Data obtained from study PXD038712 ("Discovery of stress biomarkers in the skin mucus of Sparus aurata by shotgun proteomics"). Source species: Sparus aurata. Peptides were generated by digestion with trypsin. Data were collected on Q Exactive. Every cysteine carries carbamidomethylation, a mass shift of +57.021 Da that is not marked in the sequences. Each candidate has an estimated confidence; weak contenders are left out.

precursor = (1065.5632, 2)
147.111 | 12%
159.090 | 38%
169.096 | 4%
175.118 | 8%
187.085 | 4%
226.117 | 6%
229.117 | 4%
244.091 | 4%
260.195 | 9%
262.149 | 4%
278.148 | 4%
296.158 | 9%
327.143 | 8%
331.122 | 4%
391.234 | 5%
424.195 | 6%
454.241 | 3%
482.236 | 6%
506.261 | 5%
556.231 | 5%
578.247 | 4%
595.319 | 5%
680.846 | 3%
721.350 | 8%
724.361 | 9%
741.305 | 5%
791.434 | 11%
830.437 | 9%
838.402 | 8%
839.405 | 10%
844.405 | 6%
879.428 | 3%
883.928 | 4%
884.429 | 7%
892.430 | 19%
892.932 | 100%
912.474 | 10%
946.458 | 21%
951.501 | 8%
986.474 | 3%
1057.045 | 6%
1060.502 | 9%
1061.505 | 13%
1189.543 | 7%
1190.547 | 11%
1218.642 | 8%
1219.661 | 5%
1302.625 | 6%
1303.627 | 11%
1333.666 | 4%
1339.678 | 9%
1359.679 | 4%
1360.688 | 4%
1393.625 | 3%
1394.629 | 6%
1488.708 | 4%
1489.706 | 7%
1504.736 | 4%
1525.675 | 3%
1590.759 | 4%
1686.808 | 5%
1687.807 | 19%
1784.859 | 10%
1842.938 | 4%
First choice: VELEARVDALQDEINFLR - 90%
PTMs: none | Calculated mass: 2129.1117 Da | Error: +0.1 ppm | Share of listed intensity explained: 14% | Bonds covered: 6 of 17 | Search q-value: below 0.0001 | Observed mass: 2129.112 Da | Residues the ladder does not order: V1-E2, L3-E4, A5-V7, A9-D12, E13-L17
Fragment annotation:
  175.118 y1
  229.117 b2
  791.434 y6
  830.437 y14^2
  912.474 b8
  951.501 y16^2
  1057.045 prec-NH3^2
  1218.642 y10
  1333.666 y11
  1339.678 b12